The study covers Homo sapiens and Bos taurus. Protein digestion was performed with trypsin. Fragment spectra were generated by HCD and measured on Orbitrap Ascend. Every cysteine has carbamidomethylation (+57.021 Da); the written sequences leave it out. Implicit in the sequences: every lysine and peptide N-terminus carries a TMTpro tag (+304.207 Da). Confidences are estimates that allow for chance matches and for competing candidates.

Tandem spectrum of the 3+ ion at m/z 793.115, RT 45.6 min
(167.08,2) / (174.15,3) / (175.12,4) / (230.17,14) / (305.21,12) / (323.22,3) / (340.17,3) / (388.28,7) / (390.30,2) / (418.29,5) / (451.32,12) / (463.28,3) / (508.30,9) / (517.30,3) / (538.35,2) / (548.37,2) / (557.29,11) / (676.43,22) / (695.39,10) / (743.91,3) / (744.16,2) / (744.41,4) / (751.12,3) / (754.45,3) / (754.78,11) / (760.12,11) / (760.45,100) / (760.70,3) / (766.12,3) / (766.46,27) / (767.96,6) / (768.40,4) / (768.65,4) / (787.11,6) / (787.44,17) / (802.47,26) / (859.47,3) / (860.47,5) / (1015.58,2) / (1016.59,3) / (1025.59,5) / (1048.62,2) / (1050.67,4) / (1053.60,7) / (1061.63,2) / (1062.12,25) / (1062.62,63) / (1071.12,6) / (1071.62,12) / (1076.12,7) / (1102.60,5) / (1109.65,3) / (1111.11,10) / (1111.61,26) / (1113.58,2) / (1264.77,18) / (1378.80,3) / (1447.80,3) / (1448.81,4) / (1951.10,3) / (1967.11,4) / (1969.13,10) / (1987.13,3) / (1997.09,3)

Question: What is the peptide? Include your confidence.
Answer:
  LKAEVDNRS[Phospho]PQK (prob. 99%)

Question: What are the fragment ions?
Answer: y1 451.32, y3 676.43, y6++ 557.29, b1 418.29, b4 1050.67, b6 1264.77, b7 1378.80, b8++ 767.96, y6-H3PO4 1015.58, y6-H3PO4++ 508.30, b9-H3PO4++ 802.47, a1 390.30, prec-H3PO4+++ 760.45, prec-H2O+++ 787.11, prec-NH3+++ 787.44, intact tag 305.21, y6-H3PO4 M+1 1016.59

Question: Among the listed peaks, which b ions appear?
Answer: b1, b4, b6, b7 and b8.

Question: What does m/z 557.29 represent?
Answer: Ion: y6++. m/z: 557.29. Corresponds to the last 6 residues (NRSPQK), charge 2+.